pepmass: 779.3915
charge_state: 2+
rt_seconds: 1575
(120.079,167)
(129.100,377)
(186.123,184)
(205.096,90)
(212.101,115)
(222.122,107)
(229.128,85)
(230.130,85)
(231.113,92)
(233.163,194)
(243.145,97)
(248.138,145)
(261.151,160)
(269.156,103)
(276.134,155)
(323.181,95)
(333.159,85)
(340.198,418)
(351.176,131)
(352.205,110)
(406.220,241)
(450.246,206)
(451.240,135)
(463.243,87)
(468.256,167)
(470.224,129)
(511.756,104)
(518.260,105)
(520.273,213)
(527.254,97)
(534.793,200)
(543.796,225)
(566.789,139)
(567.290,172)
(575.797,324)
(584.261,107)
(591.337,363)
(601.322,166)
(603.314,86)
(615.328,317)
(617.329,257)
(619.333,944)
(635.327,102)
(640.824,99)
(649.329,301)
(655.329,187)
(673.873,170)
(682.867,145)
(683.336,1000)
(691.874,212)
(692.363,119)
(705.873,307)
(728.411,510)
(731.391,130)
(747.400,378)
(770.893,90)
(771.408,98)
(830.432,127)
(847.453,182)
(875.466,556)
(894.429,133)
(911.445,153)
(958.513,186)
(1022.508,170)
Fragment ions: {"y8": 875.466, "b2 +KG": 186.123, "b3 +M(ox)": 333.159, "b4 +H": 470.224, "b6 +GG": 584.261, "b7 +V": 683.336, "b10 +PGG": 894.429, "b11 +K": 1022.508, "b11^2": 511.756, "b12^2 +Q": 575.797, "b13^2 +F": 649.329, "b14^2 +I": 705.873, "y4-18": 518.260, "b4-64": 406.220, "b5-64": 463.243, "b7-64": 619.333, "b10-64": 830.432, "b12-18^2": 566.789, "b12-17^2": 567.290, "b13-17^2": 640.824, "prec-64^2": 747.400, "prec-17^2": 770.893, "internal GGK": 243.145, "internal PGGK": 340.198, "internal HGGV": 351.176, "internal PGGKQ": 468.256, "internal PGGKQF": 615.328, "imm F": 120.079}
Candidate: KGM(ox)HGGVPGGKQFIE (prob. 99%)
PTMs: oxidation on M3 | Formula: C68H108N20O20S | Theoretical neutral mass: 1556.7769 Da | Precursor mass error: -5.5 ppm | Matched intensity: 54% | Species: Homo sapiens | Neutral mass: 1556.768 Da | Order taken from the database: K1-G2, P8-G10

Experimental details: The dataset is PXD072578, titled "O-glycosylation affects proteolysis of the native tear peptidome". Organism: Homo sapiens. Sample conditions: material: tear fluid; extract: endogenous peptides (10 kDa filtrate). Digestion: none; peptides measured without protease treatment. MS2 spectra: HCD, acquired on Orbitrap Eclipse.